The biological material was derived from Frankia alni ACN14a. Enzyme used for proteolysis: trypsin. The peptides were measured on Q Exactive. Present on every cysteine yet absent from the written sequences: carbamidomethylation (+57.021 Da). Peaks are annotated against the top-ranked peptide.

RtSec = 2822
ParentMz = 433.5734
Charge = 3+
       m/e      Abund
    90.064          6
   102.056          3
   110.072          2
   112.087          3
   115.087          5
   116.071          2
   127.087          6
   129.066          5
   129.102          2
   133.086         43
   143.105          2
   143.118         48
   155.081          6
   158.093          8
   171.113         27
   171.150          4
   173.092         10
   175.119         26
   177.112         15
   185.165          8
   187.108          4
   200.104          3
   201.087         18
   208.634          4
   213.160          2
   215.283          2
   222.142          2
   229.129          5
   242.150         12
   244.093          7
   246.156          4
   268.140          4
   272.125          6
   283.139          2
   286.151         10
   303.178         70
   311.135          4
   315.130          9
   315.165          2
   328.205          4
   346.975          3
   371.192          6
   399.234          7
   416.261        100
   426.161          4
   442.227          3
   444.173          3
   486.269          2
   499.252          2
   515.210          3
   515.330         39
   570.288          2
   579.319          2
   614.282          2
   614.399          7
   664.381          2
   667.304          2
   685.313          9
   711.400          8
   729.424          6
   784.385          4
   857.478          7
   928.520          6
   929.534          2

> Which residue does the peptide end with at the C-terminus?
The residue is arginine (R).

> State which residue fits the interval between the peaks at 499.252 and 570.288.
The gap amounts to 71.036; the matching residue is alanine (A) at residue mass 71.037.

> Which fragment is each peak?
{"102.06": "immonium E", "112.09": "immonium R-NH3", "129.07": "internal AG", "143.12": "a2", "158.09": "y1-NH3", "171.11": "b2", "173.09": "internal AE-CO", "175.12": "y1", "185.17": "internal VL-CO", "200.10": "internal AGA", "201.09": "internal AE", "208.63": "y4++", "213.16": "internal VL", "229.13": "y2-NH3", "242.15": "b3", "244.09": "internal GAD", "246.16": "y2", "272.13": "internal AEA", "286.15": "y3-NH3", "303.18": "y3", "315.13": "internal AGAD", "371.19": "b4", "399.23": "y4-NH3", "416.26": "y4", "442.23": "b5", "499.25": "b6", "515.33": "y5", "570.29": "b7", "614.40": "y6", "667.30": "b8-H2O", "685.31": "b8", "729.42": "y7", "784.39": "b9", "857.48": "y9", "928.52": "y10"}

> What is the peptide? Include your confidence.
GLAEAGADVVLGAR
Confidence: secure, 99%

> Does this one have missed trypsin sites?
It has none.